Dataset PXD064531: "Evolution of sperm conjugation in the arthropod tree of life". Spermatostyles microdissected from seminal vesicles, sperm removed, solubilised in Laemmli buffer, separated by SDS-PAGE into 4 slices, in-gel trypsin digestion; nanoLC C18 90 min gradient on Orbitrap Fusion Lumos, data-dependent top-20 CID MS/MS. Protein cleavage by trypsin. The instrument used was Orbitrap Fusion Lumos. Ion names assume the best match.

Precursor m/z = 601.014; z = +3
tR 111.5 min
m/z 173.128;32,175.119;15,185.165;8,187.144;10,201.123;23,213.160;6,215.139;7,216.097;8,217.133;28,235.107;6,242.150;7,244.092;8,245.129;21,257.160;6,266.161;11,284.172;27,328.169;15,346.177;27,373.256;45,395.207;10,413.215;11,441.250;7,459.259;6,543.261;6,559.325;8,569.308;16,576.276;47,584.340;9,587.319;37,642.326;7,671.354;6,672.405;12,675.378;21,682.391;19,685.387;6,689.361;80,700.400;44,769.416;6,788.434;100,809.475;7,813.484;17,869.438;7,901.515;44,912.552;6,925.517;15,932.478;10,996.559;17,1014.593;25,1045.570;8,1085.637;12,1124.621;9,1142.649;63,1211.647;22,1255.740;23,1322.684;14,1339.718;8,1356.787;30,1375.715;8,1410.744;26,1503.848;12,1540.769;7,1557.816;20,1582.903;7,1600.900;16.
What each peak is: 284.172 = y2 +HK, 413.215 = y3 +E, 576.276 = y4 +Y, 689.361 = y5 +L, 788.434 = y6 +V, 901.515 = y7 +I, 1014.593 = y8 +L, 1085.637 = y9 +A, 1142.649 = y10 +G, 1255.740 = y11 +L, 1356.787 = y12 +T, 1503.848 = y13 +F, 1600.900 = y14 +P, 201.123 = b2 +VT, 266.161 = y2-H2O, 395.207 = y3-H2O, 671.354 = y5-H2O, 1582.903 = y14-H2O, 769.416 = b8-H2O, 173.128 = a2, 185.165 = internal-IV-CO, 187.144 = internal-TL-CO, 213.160 = internal-IV, 215.139 = internal-TL, 217.133 = internal-PF-CO, 242.150 = internal-LGA, 245.129 = internal-PF, 346.177 = internal-TPF, 459.259 = internal-PFTL, 587.319 = internal-PFTLGA
Putative peptide: VTPFTLGALIVLYEHK
Posterior probability: 99%
Formula: C87H137N19O22
Calculated monoisotopic mass: 1800.0186 Da
Share of listed intensity explained: 62%
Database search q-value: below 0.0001
Protein: Glucose-6-phosphate isomerase (g.34573, A0A1B6EI91)
Observed mass: 1800.020 Da
Order not shown by the fragments: V1-T2, H15-K16